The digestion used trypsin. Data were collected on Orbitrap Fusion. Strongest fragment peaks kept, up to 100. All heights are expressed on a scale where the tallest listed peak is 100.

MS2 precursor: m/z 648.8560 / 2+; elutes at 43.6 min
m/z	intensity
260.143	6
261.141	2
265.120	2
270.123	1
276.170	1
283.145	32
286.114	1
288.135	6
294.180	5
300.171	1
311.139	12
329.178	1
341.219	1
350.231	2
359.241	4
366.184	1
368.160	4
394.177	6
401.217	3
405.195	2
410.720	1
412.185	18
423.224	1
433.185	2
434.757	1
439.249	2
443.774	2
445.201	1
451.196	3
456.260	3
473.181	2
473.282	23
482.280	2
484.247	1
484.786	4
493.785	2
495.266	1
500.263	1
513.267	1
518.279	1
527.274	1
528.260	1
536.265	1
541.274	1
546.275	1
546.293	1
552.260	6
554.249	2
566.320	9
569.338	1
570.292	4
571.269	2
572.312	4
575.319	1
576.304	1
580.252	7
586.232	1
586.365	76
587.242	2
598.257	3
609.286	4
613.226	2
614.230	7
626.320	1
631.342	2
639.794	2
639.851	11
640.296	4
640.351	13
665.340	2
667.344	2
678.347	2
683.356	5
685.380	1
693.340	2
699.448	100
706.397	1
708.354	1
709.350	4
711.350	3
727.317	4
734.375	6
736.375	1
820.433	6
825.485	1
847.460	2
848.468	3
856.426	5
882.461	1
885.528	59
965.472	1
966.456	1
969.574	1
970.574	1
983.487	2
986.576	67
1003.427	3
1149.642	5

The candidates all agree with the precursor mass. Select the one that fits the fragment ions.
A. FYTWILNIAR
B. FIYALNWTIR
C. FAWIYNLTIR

The peptide is FYTWILNIAR (A).

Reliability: high, 99%
Fragment assignments: {"265.12": "internal YT", "270.12": "internal TW-H2O", "283.15": "a2", "288.14": "internal TW", "300.17": "internal WI", "311.14": "b2", "341.22": "internal ILN", "350.23": "y6++", "359.24": "y3", "394.18": "b3-H2O", "401.22": "internal TWI", "412.19": "b3", "433.19": "internal YTW-H2O", "434.76": "y7-NH3++", "451.20": "internal YTW", "456.26": "y4-NH3", "473.28": "y4", "484.79": "y8-H2O++", "493.79": "y8++", "566.32": "y9-H2O++", "569.34": "y5-NH3", "575.32": "y9++", "580.25": "b4-H2O", "586.37": "y5", "598.26": "b4", "639.85": "precursor-H2O++", "640.35": "precursor-NH3++", "683.36": "a5", "693.34": "b5-H2O", "699.45": "y6", "711.35": "b5", "885.53": "y7", "986.58": "y8", "1149.64": "y9"}